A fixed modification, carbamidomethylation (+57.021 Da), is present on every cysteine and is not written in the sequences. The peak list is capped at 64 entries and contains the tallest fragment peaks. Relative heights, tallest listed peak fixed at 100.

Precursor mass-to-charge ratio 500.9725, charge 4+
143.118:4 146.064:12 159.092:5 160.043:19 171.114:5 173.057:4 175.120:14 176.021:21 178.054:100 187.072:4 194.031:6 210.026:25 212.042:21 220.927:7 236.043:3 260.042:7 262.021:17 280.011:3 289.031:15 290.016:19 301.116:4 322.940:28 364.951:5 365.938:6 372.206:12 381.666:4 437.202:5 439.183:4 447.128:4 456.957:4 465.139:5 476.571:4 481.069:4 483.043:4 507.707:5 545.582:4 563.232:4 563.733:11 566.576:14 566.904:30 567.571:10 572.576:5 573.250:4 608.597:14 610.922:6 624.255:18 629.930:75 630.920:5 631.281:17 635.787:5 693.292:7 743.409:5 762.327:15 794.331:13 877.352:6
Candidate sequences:
- IGDQW[+15.9949]DKQHDMGHMMR [0.90]
PTMs: oxidation on W5 | Formula: C82H125N27O26S3 | Calculated monoisotopic mass: 1999.8451 Da | Precursor mass error: +7.9 ppm | Share of listed intensity explained: 30% | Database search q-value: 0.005 | Organism: Homo sapiens | Residues whose order the peaks leave open: K7-Q8, G12-H13
Annotation:
ion	m/z
y15^3	629.930
y5	631.281
y6	762.327
y1	175.120
y12^2	794.331
y11^2	693.292
y14^3	610.922
y7	877.352
y3	437.202
y13^3	572.576
imm W	159.092
b2	171.114
y10^2	635.787
y8^2	507.707
y7^2	439.183
int GDQ	301.116
y6^2	381.666
y9-17^2	563.232
a2	143.118

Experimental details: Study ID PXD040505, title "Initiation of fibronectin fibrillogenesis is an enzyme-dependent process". Material from Homo sapiens was analysed. Protease used: trypsin. The technique used to fragment the peptides was HCD.